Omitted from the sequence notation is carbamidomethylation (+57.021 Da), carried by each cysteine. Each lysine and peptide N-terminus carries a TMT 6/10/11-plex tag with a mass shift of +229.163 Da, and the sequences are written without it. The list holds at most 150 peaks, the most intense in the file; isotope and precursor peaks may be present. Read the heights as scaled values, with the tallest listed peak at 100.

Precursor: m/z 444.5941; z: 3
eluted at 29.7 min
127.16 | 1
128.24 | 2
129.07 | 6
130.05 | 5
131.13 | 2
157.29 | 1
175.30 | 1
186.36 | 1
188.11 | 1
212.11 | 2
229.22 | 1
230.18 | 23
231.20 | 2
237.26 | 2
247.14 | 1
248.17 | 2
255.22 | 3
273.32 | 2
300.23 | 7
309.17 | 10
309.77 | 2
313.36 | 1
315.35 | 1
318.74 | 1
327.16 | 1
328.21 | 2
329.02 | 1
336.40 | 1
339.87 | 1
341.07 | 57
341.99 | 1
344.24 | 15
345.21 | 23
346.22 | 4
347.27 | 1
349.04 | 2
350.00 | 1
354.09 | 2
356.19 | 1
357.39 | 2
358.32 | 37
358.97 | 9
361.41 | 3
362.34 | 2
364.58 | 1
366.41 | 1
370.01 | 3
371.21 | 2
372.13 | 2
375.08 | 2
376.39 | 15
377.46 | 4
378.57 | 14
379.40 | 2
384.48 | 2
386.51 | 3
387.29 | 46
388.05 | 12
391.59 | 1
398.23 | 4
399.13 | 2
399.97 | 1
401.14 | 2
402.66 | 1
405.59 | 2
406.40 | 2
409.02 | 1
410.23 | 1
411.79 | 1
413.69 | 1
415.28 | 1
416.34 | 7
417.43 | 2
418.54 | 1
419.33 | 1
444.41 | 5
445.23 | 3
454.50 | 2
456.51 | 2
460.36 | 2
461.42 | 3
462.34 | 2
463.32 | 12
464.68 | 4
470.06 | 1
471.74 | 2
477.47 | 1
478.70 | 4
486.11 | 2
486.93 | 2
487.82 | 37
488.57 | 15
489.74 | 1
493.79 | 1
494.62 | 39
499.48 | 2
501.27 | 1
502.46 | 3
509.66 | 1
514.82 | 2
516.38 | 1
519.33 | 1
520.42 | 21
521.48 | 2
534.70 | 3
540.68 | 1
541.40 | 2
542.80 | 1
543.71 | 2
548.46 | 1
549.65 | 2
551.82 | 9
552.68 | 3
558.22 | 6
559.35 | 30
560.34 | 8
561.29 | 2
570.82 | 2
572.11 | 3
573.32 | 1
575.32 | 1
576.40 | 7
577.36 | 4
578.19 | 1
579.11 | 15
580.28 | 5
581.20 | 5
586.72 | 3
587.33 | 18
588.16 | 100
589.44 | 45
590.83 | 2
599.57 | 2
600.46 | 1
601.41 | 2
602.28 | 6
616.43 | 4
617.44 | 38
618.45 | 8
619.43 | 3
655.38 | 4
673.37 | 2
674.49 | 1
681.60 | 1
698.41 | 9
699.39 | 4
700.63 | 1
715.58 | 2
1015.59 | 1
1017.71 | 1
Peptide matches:
1. DVDRPGSK, 98%
Mods: only the fixed ones; Molecular formula: C51[13C]8H100N14[15N]2O18; Theoretical neutral mass: 1330.7611 Da; Precursor mass error: -0.4 ppm; Intensity explained: 34%; Cleavages seen: 6 of 7; Residues the ladder does not order: V2-D3
Ion assignments: y4++ (309.17), b1 (345.21), b4++ or y1-H2O (358.32), y1 (376.39), y1 13C (377.46), y5++ (387.29), a2 (416.34), y2 (463.32), y7++ (494.62), y3-H2O (502.46), y3 (520.42), y3 13C (521.48), b3-H2O (541.40), b3 (559.35), b3 13C (560.34), y4 (617.44), y4 13C (618.45), b4-NH3 (698.41), b4-NH3 13C (699.39)

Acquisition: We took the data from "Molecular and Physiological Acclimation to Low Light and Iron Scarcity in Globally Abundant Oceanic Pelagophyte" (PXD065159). Organism: Pelagomonas calceolata. Sample conditions: strain: CCMP1756; material: cells; medium: Aquil synthetic seawater; mixed conditions: iron replete, deplete and resupply at high and low light, day and night, plus pooled reference; fraction: 4. Proteins were cut into peptides with trypsin. Precursors were fragmented using CID; instrument: LTQ Orbitrap Velos. The fragment scans are low resolution (about ±0.5 m/z).